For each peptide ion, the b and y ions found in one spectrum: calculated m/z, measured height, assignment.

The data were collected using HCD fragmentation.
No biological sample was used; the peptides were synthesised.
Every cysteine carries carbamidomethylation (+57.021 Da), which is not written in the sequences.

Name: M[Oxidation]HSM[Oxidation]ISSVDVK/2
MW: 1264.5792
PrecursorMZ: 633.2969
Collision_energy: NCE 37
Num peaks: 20
147.113 799 y1
246.181 999 y2
285.102 639 b2
360.146 30 b6^2+
361.208 230 y3
372.134 210 b3
460.277 60 y4
519.169 140 b4
547.309 90 y5
559.779 90 y10^2+
632.253 150 b5
634.341 170 y6
719.285 60 b6
747.425 100 y7
806.317 50 b7
894.460 30 y8
905.386 20 b8
981.492 130 y9
1020.412 100 b9
1118.551 10 y10

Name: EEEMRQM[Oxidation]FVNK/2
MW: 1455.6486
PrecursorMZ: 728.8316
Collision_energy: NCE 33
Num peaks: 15
147.113 490 y1
259.092 120 b2
261.156 999 y2
360.224 190 y3
388.135 70 b3
475.689 170 b7^2+
507.293 150 y4
599.789 110 y9^2+
664.310 90 y10^2+
675.277 140 b5
803.335 110 b6
950.371 190 b7
1097.439 270 b8
1196.507 440 b9
1310.550 150 b10

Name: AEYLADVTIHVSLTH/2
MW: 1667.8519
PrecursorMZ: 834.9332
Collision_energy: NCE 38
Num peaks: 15
156.077 999 y1
201.087 819 b2
257.124 260 y2
364.150 609 b3
370.208 40 y3
457.241 230 y4
477.234 50 b4
548.271 60 b5
556.309 130 y5
693.368 270 y6
806.452 80 y7
907.500 90 y8
1006.568 50 y9
1121.595 70 y10
1192.632 130 y11

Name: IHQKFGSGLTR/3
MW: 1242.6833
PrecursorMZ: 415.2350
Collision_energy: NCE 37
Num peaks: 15
175.119 340 y1
195.129 11 y3^2+
251.150 363 b2
276.167 307 y2
379.209 91 b3
389.251 182 y3
433.248 57 y8^2+
446.272 556 y4
533.304 409 y5
535.293 11 b10^2+
565.807 23 y10^2+
590.326 999 y6
737.394 772 y7
865.489 227 y8
993.548 91 y9